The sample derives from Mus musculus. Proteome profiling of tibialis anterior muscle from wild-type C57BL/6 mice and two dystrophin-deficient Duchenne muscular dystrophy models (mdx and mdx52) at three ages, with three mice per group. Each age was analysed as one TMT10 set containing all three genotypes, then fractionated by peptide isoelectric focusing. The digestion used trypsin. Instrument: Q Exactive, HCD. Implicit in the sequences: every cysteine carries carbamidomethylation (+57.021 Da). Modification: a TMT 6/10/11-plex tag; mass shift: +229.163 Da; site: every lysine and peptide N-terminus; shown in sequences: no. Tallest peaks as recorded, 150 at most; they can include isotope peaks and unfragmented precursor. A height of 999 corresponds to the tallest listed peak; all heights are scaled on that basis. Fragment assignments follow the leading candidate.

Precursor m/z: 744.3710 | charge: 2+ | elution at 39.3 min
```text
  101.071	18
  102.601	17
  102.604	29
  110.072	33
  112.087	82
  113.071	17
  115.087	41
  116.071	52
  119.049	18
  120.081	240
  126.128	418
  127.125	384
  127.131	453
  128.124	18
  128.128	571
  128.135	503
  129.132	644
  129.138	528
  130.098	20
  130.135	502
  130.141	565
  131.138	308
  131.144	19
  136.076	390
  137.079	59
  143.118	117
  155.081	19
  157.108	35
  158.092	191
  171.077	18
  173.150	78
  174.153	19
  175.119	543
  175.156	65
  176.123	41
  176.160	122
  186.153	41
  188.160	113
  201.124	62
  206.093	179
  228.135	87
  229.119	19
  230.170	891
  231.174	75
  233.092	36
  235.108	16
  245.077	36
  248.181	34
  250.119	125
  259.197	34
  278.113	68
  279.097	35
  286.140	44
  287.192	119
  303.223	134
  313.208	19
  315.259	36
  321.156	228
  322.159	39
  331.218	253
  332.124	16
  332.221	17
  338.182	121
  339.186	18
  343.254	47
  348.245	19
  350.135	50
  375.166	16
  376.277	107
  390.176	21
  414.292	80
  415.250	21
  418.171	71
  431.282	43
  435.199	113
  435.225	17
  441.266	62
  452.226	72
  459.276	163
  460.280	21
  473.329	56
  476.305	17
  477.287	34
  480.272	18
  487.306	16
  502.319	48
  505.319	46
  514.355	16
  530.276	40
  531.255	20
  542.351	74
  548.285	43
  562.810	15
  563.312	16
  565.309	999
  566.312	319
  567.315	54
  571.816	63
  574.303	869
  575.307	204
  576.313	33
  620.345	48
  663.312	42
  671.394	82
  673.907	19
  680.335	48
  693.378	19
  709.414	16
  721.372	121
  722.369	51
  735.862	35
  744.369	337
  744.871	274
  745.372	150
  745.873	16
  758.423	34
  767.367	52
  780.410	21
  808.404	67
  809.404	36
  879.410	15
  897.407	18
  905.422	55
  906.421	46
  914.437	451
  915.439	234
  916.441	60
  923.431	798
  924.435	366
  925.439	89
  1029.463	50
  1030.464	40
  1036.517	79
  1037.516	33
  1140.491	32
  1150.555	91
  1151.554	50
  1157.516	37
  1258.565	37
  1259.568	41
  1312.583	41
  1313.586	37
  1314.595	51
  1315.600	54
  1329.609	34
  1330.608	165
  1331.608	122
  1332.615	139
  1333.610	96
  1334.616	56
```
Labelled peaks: 565.309 -> y(4); 230.170 -> intact tag; 574.303 -> b(3); 923.431 -> b(6); 129.132 -> reporter ion; 128.128 -> reporter ion; 130.141 -> reporter ion; 175.119 -> y(1); 129.138 -> reporter ion; 128.135 -> reporter ion; 130.135 -> reporter ion; 127.131 -> reporter ion; 914.437 -> y(7); 126.128 -> reporter ion; 136.076 -> Y immonium; 127.125 -> reporter ion; 924.435 -> b(6) 13C; 744.369 -> p^2; 566.312 -> y(4) 13C; 131.138 -> reporter ion; 744.871 -> p^2 13C; 331.218 -> b(1); 120.081 -> F immonium; 915.439 -> y(7) 13C; 321.156 -> y(2)-17; 575.307 -> b(3) 13C; 158.092 -> y(1)-17; 459.276 -> b(2); 745.372 -> p^2 13C2; 303.223 -> a(1); 250.119 -> int NY-28; 338.182 -> y(2); 721.372 -> b(4); 435.199 -> y(3)-17; 1150.555 -> b(8); 925.439 -> b(6) 13C2; 228.135 -> int IN; 112.087 -> R-17 immonium; 1036.517 -> b(7); 231.174 -> intact tag 13C; 452.226 -> y(3); 278.113 -> int NY; 808.404 -> b(5); 201.124 -> int DI-28; 441.266 -> b(2)-18; 916.441 -> y(7) 13C2; 137.079 -> Y immonium 13C; 905.422 -> b(6)-18; 567.315 -> y(4) 13C2; 767.367 -> y(6); 722.369 -> b(4) 13C; 1151.554 -> b(8) 13C; 350.135 -> int DFS; 1029.463 -> y(8); 680.335 -> y(5); 906.421 -> b(6)-18 13C; 431.282 -> a(2); 548.285 -> y(4)-17; 663.312 -> y(5)-17; 176.123 -> y(1) 13C; 1030.464 -> y(8) 13C; 322.159 -> y(2)-17 13C; 1157.516 -> y(9); 809.404 -> b(5) 13C; 735.862 -> p-17^2; 157.108 -> y(1)-18; 576.313 -> b(3) 13C2; 1037.516 -> b(7) 13C; 1140.491 -> y(9)-17; 780.410 -> a(5); 460.280 -> b(2) 13C; 229.119 -> int DI; 131.144 -> reporter ion; 693.378 -> a(4); 128.124 -> reporter ion; 339.186 -> y(2) 13C; 101.071 -> Q immonium; 897.407 -> y(7)-17; 332.221 -> b(1) 13C; 332.124 -> int DFS-18; 235.108 -> int FS; 745.873 -> p^2 13C3
Candidate: TQDFSDINYR
Estimated probability: 0.99
Chemical formula: C62[13C]4H99N16[15N]O22
Monoisotopic mass: 1486.7255 Da
Precursor mass error: +1.3 ppm
Bonds covered: 9 of 9
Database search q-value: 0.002
Cleavage: one end was not made by the enzyme
Residues the ladder does not order: none